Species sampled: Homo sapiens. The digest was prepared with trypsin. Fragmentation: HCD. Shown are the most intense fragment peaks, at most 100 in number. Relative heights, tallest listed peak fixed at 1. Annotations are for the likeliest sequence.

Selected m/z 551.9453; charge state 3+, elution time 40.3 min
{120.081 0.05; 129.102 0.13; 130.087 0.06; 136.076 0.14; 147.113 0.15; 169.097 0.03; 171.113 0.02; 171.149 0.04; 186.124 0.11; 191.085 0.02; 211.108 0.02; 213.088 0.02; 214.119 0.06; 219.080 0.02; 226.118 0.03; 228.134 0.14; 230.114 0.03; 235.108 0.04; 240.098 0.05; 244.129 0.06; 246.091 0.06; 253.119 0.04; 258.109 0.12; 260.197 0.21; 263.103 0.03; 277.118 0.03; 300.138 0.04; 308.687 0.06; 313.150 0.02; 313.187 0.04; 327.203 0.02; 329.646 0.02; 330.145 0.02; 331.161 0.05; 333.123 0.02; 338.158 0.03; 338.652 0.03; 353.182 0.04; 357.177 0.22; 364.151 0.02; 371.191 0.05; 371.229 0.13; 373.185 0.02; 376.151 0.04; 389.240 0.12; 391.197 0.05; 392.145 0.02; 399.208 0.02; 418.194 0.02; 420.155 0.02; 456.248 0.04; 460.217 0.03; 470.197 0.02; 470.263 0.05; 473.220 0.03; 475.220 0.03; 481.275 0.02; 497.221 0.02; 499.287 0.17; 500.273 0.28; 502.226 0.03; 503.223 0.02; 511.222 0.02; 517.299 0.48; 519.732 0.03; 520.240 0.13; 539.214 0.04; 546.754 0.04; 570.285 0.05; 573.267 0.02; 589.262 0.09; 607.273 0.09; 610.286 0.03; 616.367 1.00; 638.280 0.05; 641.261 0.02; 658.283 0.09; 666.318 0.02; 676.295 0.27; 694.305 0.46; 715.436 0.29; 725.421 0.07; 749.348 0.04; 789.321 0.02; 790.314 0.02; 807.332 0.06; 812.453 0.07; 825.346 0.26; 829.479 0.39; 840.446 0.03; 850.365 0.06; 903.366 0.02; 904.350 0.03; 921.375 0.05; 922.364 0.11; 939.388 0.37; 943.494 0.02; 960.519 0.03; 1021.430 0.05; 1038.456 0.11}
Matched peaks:
| m/z | ion |
|---|---|
| 616.37 | y5 |
| 517.30 | y4 |
| 694.31 | b6 |
| 829.48 | y7 |
| 939.39 | b8 |
| 715.44 | y6 |
| 500.27 | y4-NH3 |
| 676.30 | b6-H2O |
| 825.35 | b7 |
| 357.18 | internal VQE |
| 260.20 | y2 |
| 499.29 | y4-H2O |
| 147.11 | y1 |
| 228.13 | internal VQ |
| 129.10 | y1-H2O |
| 520.24 | b4 |
| 371.23 | y3-H2O |
| 389.24 | y3 |
| 258.11 | internal QE |
| 1038.46 | b9 |
| 186.12 | internal NV-CO |
| 922.36 | b8-NH3 |
| 607.27 | b5 |
| 589.26 | b5-H2O |
| 812.45 | y7-NH3 |
| 246.09 | internal MN |
| 130.09 | y1-NH3 |
| 807.33 | b7-H2O |
| 308.69 | y5²⁺ |
| 244.13 | b2 |
| 214.12 | internal NV |
| 240.10 | internal QE-H2O |
| 391.20 | b3 |
| 120.08 | Imm-F |
| 371.19 | internal QEI |
| 1021.43 | b9-NH3 |
| 470.26 | internal VQEI |
| 921.38 | b8-H2O |
| 456.25 | internal VVQE |
| 235.11 | internal DF-CO |
| 353.18 | internal QEI-H2O |
| 313.19 | internal NVV |
| 263.10 | internal DF |
| 519.73 | b9²⁺ |
| 502.23 | b4-H2O |
| 277.12 | internal FE |
| 960.52 | y8 |
| 226.12 | b2-H2O |
| 338.65 | b6-H2O²⁺ |
| 230.11 | internal QE-CO |
| 327.20 | internal VVQ |
| 420.16 | internal SSMN |
| 943.49 | y8-NH3 |
| 191.09 | internal SM-CO |
| 392.15 | internal DFE |
| 373.19 | b3-H2O |
| 333.12 | internal SMN |
| 219.08 | internal SM |
| 511.22 | b9-NH3²⁺ |
| 364.15 | internal FES |
| 470.20 | b8²⁺ |
Candidates: {"KDFESSMNVVQEIK": "99%"}
PTMs: none
Formula: C71H116N18O25S
Species: Homo sapiens